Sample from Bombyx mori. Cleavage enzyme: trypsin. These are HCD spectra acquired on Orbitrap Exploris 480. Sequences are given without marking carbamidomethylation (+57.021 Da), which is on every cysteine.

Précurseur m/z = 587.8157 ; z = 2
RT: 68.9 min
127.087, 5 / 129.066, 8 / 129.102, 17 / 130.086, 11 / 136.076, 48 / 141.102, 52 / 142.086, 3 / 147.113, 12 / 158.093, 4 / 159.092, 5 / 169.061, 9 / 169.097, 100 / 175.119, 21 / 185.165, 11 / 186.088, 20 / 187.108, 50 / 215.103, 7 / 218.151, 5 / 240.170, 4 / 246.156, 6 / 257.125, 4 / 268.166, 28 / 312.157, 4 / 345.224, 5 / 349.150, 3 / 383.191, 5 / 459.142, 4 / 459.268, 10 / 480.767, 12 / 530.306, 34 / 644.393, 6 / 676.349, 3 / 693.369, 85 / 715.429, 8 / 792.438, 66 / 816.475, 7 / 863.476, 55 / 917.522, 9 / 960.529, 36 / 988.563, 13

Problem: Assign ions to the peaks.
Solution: Y immonium at 136.076 | int(PA-CO) at 141.102 | y1-NH3 at 158.093 | int(PA) at 169.097 | y1 at 175.119 | int(AN) at 186.088 | a2 at 187.108 | b2 at 215.103 | y2 at 246.156 | int(VPA) at 268.166 | b3 at 312.157 | y3 at 345.224 | int(YAN) at 349.150 | b4 at 383.191 | y4 at 459.268 | y9++ at 480.767 | y5 at 530.306 | y6-NH3 at 676.349 | y6 at 693.369 | y7 at 792.438 | y8 at 863.476 | y9 at 960.529

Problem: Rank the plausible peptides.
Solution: DVPAVYANVAR (prob. 99%)

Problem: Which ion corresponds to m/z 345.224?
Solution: Assignment for m/z 345.224: y3, i.e. the last 3 residues (VAR), charge 1+.

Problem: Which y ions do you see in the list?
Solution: y1, y2, y3, y4, y5, y6, y7, y8 and y9.

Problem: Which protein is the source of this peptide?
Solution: Phenoloxidase-activating factor 2 (733001, Q1HPQ5), residues 368 to 378.